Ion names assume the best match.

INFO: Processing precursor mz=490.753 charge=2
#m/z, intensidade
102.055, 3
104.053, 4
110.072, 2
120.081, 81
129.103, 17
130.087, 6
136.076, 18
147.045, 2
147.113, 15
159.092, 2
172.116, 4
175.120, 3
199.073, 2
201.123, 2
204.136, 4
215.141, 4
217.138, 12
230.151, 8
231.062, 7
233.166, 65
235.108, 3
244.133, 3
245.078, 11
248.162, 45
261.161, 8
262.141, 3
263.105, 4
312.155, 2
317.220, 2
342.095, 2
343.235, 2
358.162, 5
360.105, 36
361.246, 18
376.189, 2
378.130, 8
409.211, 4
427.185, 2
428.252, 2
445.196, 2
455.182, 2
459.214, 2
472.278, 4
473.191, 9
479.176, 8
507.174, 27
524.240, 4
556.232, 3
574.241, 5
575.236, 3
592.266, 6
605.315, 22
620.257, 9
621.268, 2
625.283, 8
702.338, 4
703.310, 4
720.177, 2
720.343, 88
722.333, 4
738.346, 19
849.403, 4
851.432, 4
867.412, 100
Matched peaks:
102.055 imm E
120.081 imm F
129.103 y1-H2O
130.087 y1-NH3
147.113 y1
215.141 IT internal
230.151 y2-H2O
231.062 DD internal
233.166 a2
235.108 FD-CO internal
245.078 DE internal
248.162 y2
261.161 b2
263.105 FD internal
342.095 DDE-H2O internal
343.235 y3-H2O
358.162 DEI internal
360.105 DDE internal
361.246 y3
376.189 b3
378.130 FDD internal
472.278 y4-H2O
473.191 DDEI internal
507.174 FDDE internal
592.266 a5
605.315 y5
620.257 b5
702.338 y6-H2O
703.310 y6-NH3
720.343 y6
849.403 y7-H2O
867.412 y7
Hits:
1. IFDDEITK, probability 0.99
Modified residues: none
Chemical formula: C44H69N9O16
Calculated monoisotopic mass: 979.4862 Da
Source protein: Lon protease homolog, mitochondrial (PIM1, P36775)
Location: 546-553
Order not shown by the fragments: D4-E5

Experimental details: The sample analysed here came from Saccharomyces cerevisiae. Proteolysis was carried out with trypsin. These are HCD spectra.